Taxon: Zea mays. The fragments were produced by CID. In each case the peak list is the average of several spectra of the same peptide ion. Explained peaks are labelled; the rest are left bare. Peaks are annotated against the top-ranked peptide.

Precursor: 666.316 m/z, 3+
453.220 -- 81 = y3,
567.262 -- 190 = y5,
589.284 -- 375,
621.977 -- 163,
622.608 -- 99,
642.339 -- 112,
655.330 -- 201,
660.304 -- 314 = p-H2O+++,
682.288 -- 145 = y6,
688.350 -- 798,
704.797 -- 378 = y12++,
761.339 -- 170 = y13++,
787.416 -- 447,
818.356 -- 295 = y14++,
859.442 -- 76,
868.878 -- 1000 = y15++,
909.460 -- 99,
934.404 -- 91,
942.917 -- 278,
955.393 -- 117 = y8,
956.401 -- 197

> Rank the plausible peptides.
#1 LFTNISTHQWSDGGFMR | 99%

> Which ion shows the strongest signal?
m/z 868.878 is y15++: the last 15 residues (TNISTHQWSDGGFMR), charge 2+.

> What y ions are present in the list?
y3, y5, y6, y8, y12, y13, y14 and y15.